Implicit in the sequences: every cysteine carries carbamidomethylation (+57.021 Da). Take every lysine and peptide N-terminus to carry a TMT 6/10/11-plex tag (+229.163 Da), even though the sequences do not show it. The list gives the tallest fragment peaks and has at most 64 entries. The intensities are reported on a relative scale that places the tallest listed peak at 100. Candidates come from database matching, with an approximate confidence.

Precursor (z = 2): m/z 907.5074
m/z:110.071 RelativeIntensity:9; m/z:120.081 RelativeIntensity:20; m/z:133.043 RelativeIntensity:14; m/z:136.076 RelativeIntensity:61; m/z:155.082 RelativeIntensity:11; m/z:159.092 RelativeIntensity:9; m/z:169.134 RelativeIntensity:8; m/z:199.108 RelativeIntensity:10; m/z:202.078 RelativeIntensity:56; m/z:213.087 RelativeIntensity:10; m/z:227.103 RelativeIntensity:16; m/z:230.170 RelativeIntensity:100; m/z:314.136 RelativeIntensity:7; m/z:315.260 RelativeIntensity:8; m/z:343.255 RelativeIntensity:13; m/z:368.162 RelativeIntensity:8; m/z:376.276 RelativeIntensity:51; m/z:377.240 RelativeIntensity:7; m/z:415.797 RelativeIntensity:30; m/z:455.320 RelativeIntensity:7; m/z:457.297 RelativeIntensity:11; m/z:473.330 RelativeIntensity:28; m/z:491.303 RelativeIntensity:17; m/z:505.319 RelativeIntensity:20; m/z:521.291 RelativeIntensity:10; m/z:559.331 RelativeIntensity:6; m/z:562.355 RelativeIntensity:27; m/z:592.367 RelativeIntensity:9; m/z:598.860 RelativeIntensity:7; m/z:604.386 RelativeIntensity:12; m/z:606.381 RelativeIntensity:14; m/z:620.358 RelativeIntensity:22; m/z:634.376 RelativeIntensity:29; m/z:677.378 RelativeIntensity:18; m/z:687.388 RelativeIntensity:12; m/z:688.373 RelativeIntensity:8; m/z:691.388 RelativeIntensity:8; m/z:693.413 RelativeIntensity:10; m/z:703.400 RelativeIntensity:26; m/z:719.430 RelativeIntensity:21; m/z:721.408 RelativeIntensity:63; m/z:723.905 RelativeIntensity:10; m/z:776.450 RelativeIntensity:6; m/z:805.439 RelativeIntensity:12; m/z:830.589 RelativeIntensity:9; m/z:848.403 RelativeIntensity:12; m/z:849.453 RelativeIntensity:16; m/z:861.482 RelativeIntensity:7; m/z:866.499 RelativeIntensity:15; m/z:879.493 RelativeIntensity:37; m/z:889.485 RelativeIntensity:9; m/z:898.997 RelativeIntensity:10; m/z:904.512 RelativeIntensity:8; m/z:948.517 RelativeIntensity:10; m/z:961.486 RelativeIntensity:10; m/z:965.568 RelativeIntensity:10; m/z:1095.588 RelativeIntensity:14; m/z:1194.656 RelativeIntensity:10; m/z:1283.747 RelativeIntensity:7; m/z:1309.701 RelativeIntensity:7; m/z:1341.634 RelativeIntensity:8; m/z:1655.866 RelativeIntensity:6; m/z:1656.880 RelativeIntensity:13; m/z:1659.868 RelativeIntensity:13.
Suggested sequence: LNYVFVSAADEK - high, 99%
Modifications: only the fixed ones
Elemental formula: C78[13C]8H134N16[15N]2O24
Theoretical neutral mass: 1813.0027 Da
Precursor mass error: -1.4 ppm
Matched intensity: 39%
Bonds covered: 9 of 11
Measured neutral mass: 1813.000 Da
Marked peaks:
m/z:110.071 RelativeIntensity:9 annotation:?; m/z:120.081 RelativeIntensity:20 annotation:F immonium; m/z:133.043 RelativeIntensity:14 annotation:?; m/z:136.076 RelativeIntensity:61 annotation:Y immonium; m/z:155.082 RelativeIntensity:11 annotation:?; m/z:159.092 RelativeIntensity:9 annotation:?; m/z:169.134 RelativeIntensity:8 annotation:?; m/z:199.108 RelativeIntensity:10 annotation:?; m/z:202.078 RelativeIntensity:56 annotation:?; m/z:213.087 RelativeIntensity:10 annotation:?; m/z:227.103 RelativeIntensity:16 annotation:?; m/z:230.170 RelativeIntensity:100 annotation:intact tag; m/z:314.136 RelativeIntensity:7 annotation:?; m/z:315.260 RelativeIntensity:8 annotation:a1; m/z:343.255 RelativeIntensity:13 annotation:b1; m/z:368.162 RelativeIntensity:8 annotation:?; m/z:376.276 RelativeIntensity:51 annotation:y1; m/z:377.240 RelativeIntensity:7 annotation:?; m/z:415.797 RelativeIntensity:30 annotation:?; m/z:455.320 RelativeIntensity:7 annotation:?; m/z:457.297 RelativeIntensity:11 annotation:b2; m/z:473.330 RelativeIntensity:28 annotation:?; m/z:491.303 RelativeIntensity:17 annotation:?; m/z:505.319 RelativeIntensity:20 annotation:y2; m/z:521.291 RelativeIntensity:10 annotation:?; m/z:559.331 RelativeIntensity:6 annotation:?; m/z:562.355 RelativeIntensity:27 annotation:?; m/z:592.367 RelativeIntensity:9 annotation:a3; m/z:598.860 RelativeIntensity:7 annotation:?; m/z:604.386 RelativeIntensity:12 annotation:?; m/z:606.381 RelativeIntensity:14 annotation:?; m/z:620.358 RelativeIntensity:22 annotation:b3; m/z:634.376 RelativeIntensity:29 annotation:?; m/z:677.378 RelativeIntensity:18 annotation:?; m/z:687.388 RelativeIntensity:12 annotation:?; m/z:688.373 RelativeIntensity:8 annotation:?; m/z:691.388 RelativeIntensity:8 annotation:y4; m/z:693.413 RelativeIntensity:10 annotation:?; m/z:703.400 RelativeIntensity:26 annotation:?; m/z:719.430 RelativeIntensity:21 annotation:b4; m/z:721.408 RelativeIntensity:63 annotation:?; m/z:723.905 RelativeIntensity:10 annotation:?; m/z:776.450 RelativeIntensity:6 annotation:?; m/z:805.439 RelativeIntensity:12 annotation:?; m/z:830.589 RelativeIntensity:9 annotation:?; m/z:848.403 RelativeIntensity:12 annotation:?; m/z:849.453 RelativeIntensity:16 annotation:y6; m/z:861.482 RelativeIntensity:7 annotation:?; m/z:866.499 RelativeIntensity:15 annotation:b5; m/z:879.493 RelativeIntensity:37 annotation:?; m/z:889.485 RelativeIntensity:9 annotation:?; m/z:898.997 RelativeIntensity:10 annotation:precursor-NH3²⁺; m/z:904.512 RelativeIntensity:8 annotation:?; m/z:948.517 RelativeIntensity:10 annotation:y7; m/z:961.486 RelativeIntensity:10 annotation:?; m/z:965.568 RelativeIntensity:10 annotation:b6; m/z:1095.588 RelativeIntensity:14 annotation:y8; m/z:1194.656 RelativeIntensity:10 annotation:?; m/z:1283.747 RelativeIntensity:7 annotation:?; m/z:1309.701 RelativeIntensity:7 annotation:b10; m/z:1341.634 RelativeIntensity:8 annotation:?; m/z:1655.866 RelativeIntensity:6 annotation:?; m/z:1656.880 RelativeIntensity:13 annotation:?; m/z:1659.868 RelativeIntensity:13 annotation:?.

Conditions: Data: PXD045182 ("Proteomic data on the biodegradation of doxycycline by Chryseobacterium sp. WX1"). Material from Chryseobacterium sp. P567 was analysed. Sample conditions: strain: WX1; material: cells; time: 24 h; medium: doxycycline degradation medium. Protease for the digest: trypsin. Spectra were acquired by HCD fragmentation; the instrument was Orbitrap Exploris 480.